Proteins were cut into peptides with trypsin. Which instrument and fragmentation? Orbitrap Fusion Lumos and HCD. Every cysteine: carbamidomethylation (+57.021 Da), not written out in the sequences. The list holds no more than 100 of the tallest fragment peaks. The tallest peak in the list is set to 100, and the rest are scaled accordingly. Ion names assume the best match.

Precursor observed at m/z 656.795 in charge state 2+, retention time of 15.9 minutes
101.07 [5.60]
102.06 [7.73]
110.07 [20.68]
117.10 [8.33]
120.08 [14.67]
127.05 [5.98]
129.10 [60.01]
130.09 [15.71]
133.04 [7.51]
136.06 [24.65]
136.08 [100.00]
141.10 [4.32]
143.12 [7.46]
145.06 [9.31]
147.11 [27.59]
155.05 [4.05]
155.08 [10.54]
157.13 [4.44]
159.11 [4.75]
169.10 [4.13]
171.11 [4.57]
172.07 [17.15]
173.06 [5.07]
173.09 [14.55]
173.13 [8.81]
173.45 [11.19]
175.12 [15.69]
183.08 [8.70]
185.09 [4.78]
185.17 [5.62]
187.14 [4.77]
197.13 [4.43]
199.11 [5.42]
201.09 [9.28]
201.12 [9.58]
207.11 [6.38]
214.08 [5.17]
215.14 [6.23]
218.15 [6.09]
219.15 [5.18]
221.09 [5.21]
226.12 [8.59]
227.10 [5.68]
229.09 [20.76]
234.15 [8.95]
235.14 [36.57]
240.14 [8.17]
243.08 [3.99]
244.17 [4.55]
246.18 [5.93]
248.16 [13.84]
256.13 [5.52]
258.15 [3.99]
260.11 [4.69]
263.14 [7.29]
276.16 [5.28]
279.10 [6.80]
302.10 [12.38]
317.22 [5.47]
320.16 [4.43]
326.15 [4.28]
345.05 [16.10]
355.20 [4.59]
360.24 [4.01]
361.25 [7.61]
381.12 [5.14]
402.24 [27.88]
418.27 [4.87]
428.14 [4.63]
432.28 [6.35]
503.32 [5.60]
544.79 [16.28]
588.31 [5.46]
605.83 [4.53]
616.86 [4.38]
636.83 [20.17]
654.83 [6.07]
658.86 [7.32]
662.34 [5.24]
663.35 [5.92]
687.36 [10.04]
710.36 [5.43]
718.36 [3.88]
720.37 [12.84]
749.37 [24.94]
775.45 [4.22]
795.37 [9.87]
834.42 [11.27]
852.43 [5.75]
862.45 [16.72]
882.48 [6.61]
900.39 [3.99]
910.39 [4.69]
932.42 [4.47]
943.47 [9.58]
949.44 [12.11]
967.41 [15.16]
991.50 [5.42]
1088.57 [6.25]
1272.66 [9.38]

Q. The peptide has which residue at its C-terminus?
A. Residue: lysine (K).

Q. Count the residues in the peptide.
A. The peptide is 12 residues long.

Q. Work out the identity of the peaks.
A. 147.11 y1, 248.16 y2, 361.25 y3, 432.28 y4, 503.32 y5, 663.35 y6, 720.37 y7, 834.42 y8, 949.44 y9, 201.09 b2, 129.10 y1-18, 130.09 y1-17, 932.42 y9-17, 183.08 b2-18, 102.06 a1, 173.09 a2, 133.04 C(cam) immonium, 136.08 Y immonium

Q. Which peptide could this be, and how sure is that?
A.
- EAYDNGCAALTK [confident, 99%]

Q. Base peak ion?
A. The peak at m/z 136.08 belongs to Y immonium, i.e. the immonium ion of tyrosine.

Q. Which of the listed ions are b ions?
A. b2.

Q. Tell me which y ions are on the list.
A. y1, y2, y3, y4, y5, y6, y7, y8 and y9.

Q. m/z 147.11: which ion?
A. The peak at m/z 147.11 belongs to y1, i.e. the last residue (K), charge 1+.